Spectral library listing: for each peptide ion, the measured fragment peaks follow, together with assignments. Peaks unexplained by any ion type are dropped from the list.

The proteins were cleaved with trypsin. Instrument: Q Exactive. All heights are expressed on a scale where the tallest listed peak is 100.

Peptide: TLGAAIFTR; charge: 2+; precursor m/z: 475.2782
735.4177 | 100 (y7)
187.1442 | 86 (a2)
120.0813 | 84 (immonium F)
175.1194 | 15 (y1)
607.3522 | 10 (y5)
215.1389 | 9 (b2)
200.1024 | 7 (GAA internal)
313.1878 | 5 (LGAA internal)
536.3204 | 4 (y4)
272.1605 | 4 (b3)
678.3933 | 3 (y6)
Chance of being right: 0.98

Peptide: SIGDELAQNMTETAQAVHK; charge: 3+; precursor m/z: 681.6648
173.1281 | 100 (a2)
284.1708 | 17 (y2)
984.5111 | 17 (y9)
302.0978 | 15 (GDE internal)
201.1229 | 14 (b2)
110.0712 | 12 (immonium H)
754.4182 | 11 (y7)
173.0553 | 11 (GD internal)
266.1606 | 9 (y2-H2O)
883.4591 | 7 (y8)
653.3743 | 6 (y6)
1115.5476 | 6 (y10)
102.0550 | 6 (immonium E)
1229.5906 | 6 (y11)
200.1025 | 6 (AQ internal)
454.2771 | 6 (y4)
415.1796 | 6 (IGDE internal)
104.0531 | 5 (immonium M)
101.0692 | 5 (immonium Q)
383.2388 | 5 (y3)
245.0758 | 4 (DE internal)
314.1428 | 4 (AQN internal)
147.1123 | 3 (y1)
243.1334 | 3 (EL internal)
129.1020 | 3 (y1-H2O)
1212.5559 | 3 (y11-NH3)
215.1382 | 3 (EL-CO internal)
237.1347 | 3 (VH internal)
243.1082 | 3 (QN internal)
1357.6440 | 3 (y12)
582.3334 | 3 (y5)
1340.6255 | 3 (y12-NH3)
865.4479 | 2 (y8-H2O)
484.2051 | 2 (b5-H2O)
145.0605 | 2 (GD-CO internal)
130.0861 | 2 (y1-NH3)
358.1593 | 2 (DEL internal)
565.3121 | 2 (y5-NH3)
284.0870 | 2 (GDE-H2O internal)
966.4927 | 2 (y9-H2O)
Chance of being right: 0.99

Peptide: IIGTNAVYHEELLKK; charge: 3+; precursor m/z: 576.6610
199.1803 | 100 (a2)
129.1021 | 91 (y1-H2O)
1059.5747 | 36 (y8)
147.1125 | 28 (y1)
344.1551 | 28 (GTNA internal)
110.0714 | 27 (immonium H)
136.0753 | 27 (immonium Y)
896.5108 | 25 (y7)
130.0863 | 22 (y1-NH3)
1501.7988 | 20 (y13)
275.2064 | 19 (y2)
509.2339 | 16 (HEEL internal)
273.1193 | 15 (GTN internal)
227.1748 | 11 (b2)
301.1292 | 10 (YH internal)
255.1073 | 10 (GTN-H2O internal)
396.1462 | 9 (HEE internal)
559.2104 | 8 (YHEE internal)
141.0658 | 8 (GT-H2O internal)
1158.6385 | 7 (y9)
267.1086 | 6 (HE internal)
216.0979 | 5 (TN internal)
759.4493 | 5 (y6)
171.1124 | 4 (IG internal)
159.0763 | 4 (GT internal)
287.1337 | 4 (TNA internal)
242.1848 | 4 (LK internal)
257.1969 | 3 (y2-H2O)
102.0554 | 3 (immonium E)
388.2902 | 3 (y3)
Chance of being right: 0.99

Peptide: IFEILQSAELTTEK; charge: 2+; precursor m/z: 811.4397
120.0814 | 100 (immonium F)
261.1604 | 85 (b2)
233.1653 | 80 (a2)
390.2028 | 79 (b3)
277.1177 | 34 (FE internal)
478.2484 | 29 (y4)
147.1127 | 15 (y1)
503.2870 | 14 (b4)
878.4356 | 13 (y8)
1006.5027 | 13 (y9)
591.3340 | 12 (y5)
377.2019 | 12 (y3)
1232.6511 | 11 (y11)
989.4702 | 11 (y9-NH3)
242.1513 | 11 (LQ internal)
249.1222 | 10 (FE-CO internal)
129.1022 | 10 (y1-H2O)
243.1323 | 9 (EI internal)
1119.5809 | 9 (y10)
101.0714 | 8 (immonium Q)
227.1756 | 7 (IL internal)
197.1291 | 5 (LT-H2O internal)
215.1400 | 5 (LT internal)
355.2346 | 5 (ILQ internal)
159.0773 | 5 (SA internal)
276.1584 | 4 (y2)
Chance of being right: 0.99